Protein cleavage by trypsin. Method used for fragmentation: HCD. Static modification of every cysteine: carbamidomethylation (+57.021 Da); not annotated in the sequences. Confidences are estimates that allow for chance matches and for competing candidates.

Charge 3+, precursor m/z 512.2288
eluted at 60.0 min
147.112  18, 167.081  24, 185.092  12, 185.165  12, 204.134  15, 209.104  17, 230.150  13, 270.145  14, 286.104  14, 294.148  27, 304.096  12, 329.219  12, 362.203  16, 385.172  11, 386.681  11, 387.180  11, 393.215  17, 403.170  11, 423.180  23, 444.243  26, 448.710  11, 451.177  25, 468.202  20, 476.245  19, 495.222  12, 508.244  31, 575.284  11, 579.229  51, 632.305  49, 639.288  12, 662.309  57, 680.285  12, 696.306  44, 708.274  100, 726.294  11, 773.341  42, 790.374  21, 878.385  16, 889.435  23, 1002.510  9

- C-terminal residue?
  Lysine, K.

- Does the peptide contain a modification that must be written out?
  Yes, report oxidation on M12.

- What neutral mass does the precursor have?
  1533.665 Da. Working: subtract the proton mass 1.00728 from the m/z, then multiply by 3.

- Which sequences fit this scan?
  EMAHQELGMDVM[+15.9949]K (0.99)

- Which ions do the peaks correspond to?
  * 147.112 = y1
* 230.150 = y2-CH4SO
* 294.148 = y2
* 304.096 = int(GMD)
* 329.219 = y3-CH4SO
* 393.215 = y3
* 444.243 = y4-CH4SO
* 451.177 = b4-H2O
* 468.202 = int(MAHQ)
* 508.244 = y4
* 575.284 = y5-CH4SO
* 579.229 = b5-H2O
* 632.305 = y6-CH4SO
* 639.288 = y5
* 696.306 = y6
* 708.274 = b6-H2O
* 726.294 = b6
* 878.385 = b8-H2O
Probably mixed in: GADSTVLVQGENGTGK, charge 3, m/z 511.59; its peaks: y2 204.134, y4 362.203, y5 476.245, y7 662.309, y8 790.374, y9 889.435